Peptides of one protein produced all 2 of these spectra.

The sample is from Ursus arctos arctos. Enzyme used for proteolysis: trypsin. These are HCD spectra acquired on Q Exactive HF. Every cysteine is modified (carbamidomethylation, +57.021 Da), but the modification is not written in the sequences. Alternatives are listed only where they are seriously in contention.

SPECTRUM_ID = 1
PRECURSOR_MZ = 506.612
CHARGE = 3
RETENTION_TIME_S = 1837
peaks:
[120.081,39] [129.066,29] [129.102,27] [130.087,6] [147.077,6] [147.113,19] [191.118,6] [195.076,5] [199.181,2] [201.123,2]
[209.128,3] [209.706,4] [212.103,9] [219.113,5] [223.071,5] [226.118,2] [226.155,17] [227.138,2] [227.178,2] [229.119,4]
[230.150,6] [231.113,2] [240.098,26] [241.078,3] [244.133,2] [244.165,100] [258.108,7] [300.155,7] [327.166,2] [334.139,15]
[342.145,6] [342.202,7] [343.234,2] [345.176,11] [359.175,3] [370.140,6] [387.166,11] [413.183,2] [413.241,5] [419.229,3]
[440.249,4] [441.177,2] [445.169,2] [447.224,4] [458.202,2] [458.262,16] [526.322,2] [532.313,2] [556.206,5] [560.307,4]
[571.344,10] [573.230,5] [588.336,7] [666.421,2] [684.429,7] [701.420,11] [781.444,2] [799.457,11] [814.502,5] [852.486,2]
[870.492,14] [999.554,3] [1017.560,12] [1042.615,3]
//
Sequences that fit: {"EQFADLLLTKDPK": 0.99}
Labelled peaks: 120.081 F immonium, 129.102 y1-H2O, 130.087 y1-NH3, 147.113 y1, 191.118 internal FA-CO, 199.181 internal LL-CO, 201.123 internal DL-CO, 219.113 internal FA, 226.155 y2-H2O, 227.138 y2-NH3, 227.178 internal LL, 229.119 internal DL, 230.150 internal TK, 240.098 b2-H2O, 244.165 y2, 258.108 b2, 300.155 internal ADL, 327.166 internal TKD-H2O, 334.139 internal FAD, 342.202 internal DLL, 343.234 internal LTK, 345.176 internal TKD, 387.166 b3-H2O, 413.241 internal ADLL, 447.224 internal FADL, 458.202 b4-H2O, 458.262 internal LTKD, 573.230 b5-H2O, 588.336 y5, 701.420 y6, 814.502 y7, 1042.615 y9

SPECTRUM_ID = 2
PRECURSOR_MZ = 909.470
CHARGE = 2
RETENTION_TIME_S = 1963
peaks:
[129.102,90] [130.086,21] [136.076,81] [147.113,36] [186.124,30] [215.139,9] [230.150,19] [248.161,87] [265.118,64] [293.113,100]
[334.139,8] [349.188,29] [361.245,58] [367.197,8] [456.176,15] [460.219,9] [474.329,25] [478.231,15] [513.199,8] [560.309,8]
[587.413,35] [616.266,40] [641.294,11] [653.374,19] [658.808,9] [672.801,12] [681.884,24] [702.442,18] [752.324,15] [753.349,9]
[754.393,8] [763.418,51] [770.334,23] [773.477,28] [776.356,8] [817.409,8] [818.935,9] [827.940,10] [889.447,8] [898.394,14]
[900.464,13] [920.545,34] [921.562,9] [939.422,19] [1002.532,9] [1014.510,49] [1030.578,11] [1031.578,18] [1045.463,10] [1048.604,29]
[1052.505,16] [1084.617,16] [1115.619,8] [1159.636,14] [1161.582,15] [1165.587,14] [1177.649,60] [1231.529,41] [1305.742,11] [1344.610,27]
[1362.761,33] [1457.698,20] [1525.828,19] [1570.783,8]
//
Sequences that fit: {"YEYGKEQFADLLLTK": 0.99}
Labelled peaks: 129.102 y1-H2O, 130.086 y1-NH3, 136.076 Y immonium, 147.113 y1, 186.124 internal GK, 215.139 internal LT, 230.150 y2-H2O, 248.161 y2, 265.118 a2, 293.113 b2, 334.139 internal FAD, 349.188 internal YGK, 361.245 y3, 456.176 b3, 474.329 y4, 478.231 internal EYGK, 513.199 b4, 587.413 y5, 616.266 b10++, 641.294 b5, 653.374 y11++, 681.884 y12++, 702.442 y6, 752.324 b6-H2O, 763.418 y13++, 770.334 b6, 773.477 y7, 818.935 y14-H2O++, 827.940 y14++, 898.394 b7, 900.464 parent-H2O++, 920.545 y8, 1031.578 y9-NH3, 1045.463 b8, 1048.604 y9, 1159.636 y10-H2O, 1177.649 y10, 1231.529 b10, 1305.742 y11, 1344.610 b11, 1362.761 y12, 1457.698 b12, 1525.828 y13, 1570.783 b13

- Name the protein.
  Alpha-1-acid glycoprotein (LOC103680130, A0A384DLK6, Ursus maritimus).

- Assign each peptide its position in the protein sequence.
  YEYGKEQFADLLLTK (109-123), EQFADLLLTKDPK (114-126).

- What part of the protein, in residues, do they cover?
  The peptides include 18 of the 205 residues of the protein (9%).